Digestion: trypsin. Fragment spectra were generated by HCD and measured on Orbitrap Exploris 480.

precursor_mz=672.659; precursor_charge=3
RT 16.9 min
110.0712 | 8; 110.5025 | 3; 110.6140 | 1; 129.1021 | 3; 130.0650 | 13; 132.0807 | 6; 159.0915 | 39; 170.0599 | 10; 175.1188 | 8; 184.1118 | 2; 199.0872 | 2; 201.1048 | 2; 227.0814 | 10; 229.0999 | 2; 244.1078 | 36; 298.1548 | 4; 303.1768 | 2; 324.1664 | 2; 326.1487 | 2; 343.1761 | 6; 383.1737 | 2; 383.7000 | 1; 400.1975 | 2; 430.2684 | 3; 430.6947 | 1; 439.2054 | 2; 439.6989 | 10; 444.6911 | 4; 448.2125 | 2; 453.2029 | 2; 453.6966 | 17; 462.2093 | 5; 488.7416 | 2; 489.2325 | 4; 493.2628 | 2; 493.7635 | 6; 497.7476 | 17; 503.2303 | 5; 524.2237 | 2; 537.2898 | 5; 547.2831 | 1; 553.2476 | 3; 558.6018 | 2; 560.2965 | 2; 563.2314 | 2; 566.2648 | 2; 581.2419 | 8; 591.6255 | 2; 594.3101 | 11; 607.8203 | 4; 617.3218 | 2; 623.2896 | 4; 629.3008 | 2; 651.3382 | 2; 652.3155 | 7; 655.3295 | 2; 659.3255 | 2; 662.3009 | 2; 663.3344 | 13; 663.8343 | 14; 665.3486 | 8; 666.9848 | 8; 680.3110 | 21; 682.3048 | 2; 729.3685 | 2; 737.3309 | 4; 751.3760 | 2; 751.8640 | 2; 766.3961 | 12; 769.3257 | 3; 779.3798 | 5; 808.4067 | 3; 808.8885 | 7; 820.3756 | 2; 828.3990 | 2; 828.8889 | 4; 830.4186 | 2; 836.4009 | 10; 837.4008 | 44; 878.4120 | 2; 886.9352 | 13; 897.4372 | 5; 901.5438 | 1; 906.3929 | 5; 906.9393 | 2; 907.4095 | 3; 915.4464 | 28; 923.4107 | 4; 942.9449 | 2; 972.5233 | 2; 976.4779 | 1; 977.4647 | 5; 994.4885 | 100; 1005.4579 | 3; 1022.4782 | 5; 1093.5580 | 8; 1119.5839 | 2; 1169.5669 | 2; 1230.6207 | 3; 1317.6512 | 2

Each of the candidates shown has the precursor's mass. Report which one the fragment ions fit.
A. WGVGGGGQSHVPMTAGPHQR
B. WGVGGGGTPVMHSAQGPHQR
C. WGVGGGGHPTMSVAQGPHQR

A (WGVGGGGQSHVPMTAGPHQR). b and y ion matches: 26 for A, 12 for B and 12 for C.

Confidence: very high
Identified fragments: imm(H) = 110.0712, imm(W) = 159.0915, y1+ = 175.1188, int(PM-CO) = 201.1048, int(PM) = 229.0999, b2+ = 244.1078, y2+ = 303.1768, int(SHV) = 324.1664, b3+ = 343.1761, y7++ = 383.7000, b4+ = 400.1975, b5-H2O+ = 439.2054, b10-H2O++ = 453.2029, b10-NH3++ = 453.6966, b10++ = 462.2093, y9-H2O++ = 488.7416, y9-NH3++ = 489.2325, y9++ = 497.7476, b11-NH3++ = 503.2303, y4+ = 537.2898, y10++ = 547.2831, b7-H2O+ = 553.2476, y17+++ = 558.6018, y18+++ = 591.6255, y5+ = 594.3101, y12++ = 659.3255, y6+ = 665.3486, precursor-NH3+++ = 666.9848, y14++ = 751.8640, y7+ = 766.3961, b9-NH3+ = 769.3257, y16++ = 808.8885, y17-H2O++ = 828.3990, y17-NH3++ = 828.8889, y17++ = 837.4008, y18-NH3++ = 878.4120, y18++ = 886.9352, y8+ = 897.4372, b10-NH3+ = 906.3929, y19-NH3++ = 906.9393, y19++ = 915.4464, b10+ = 923.4107, y9-H2O+ = 976.4779, y9-NH3+ = 977.4647, y9+ = 994.4885, b11-NH3+ = 1005.4579, b11+ = 1022.4782, y10+ = 1093.5580, y11+ = 1230.6207, y12+ = 1317.6512